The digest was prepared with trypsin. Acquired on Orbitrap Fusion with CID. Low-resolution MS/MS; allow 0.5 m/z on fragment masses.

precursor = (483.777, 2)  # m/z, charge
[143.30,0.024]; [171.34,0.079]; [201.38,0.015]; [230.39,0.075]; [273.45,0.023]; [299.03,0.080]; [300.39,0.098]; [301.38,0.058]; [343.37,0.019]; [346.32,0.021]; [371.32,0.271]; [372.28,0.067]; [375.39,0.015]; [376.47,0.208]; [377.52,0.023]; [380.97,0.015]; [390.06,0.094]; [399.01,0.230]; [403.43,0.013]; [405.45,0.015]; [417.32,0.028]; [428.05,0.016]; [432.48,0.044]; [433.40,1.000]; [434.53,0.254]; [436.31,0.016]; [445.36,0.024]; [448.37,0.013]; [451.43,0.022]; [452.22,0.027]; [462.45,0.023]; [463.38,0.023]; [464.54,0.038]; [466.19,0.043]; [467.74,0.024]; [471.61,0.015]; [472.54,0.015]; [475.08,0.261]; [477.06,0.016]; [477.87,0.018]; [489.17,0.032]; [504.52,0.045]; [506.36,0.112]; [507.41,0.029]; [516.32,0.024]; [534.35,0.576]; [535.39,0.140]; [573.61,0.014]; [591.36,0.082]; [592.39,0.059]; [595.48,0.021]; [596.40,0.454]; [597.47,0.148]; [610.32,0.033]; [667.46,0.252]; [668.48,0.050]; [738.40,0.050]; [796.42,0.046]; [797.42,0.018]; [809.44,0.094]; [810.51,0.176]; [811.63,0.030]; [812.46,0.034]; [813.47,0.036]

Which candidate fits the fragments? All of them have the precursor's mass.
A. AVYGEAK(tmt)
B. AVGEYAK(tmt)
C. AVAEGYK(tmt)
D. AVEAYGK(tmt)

Candidate D, AVEAYGK(tmt).

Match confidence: 0.99
Explained peaks: [(376.47, "y1"), (433.40, "y2"), (596.40, "y3"), (667.46, "y4"), (399.01, "y5 2+"), (171.34, "b2"), (300.39, "b3"), (371.32, "b4"), (534.35, "b5"), (591.36, "b6"), (390.06, "y5-H2O 2+"), (516.32, "b5-H2O"), (143.30, "a2"), (506.36, "a5"), (475.08, "p-H2O 2+"), (372.28, "b4 isotope"), (377.52, "y1 isotope"), (434.53, "y2 isotope"), (535.39, "b5 isotope"), (597.47, "y3 isotope"), (668.48, "y4 isotope")]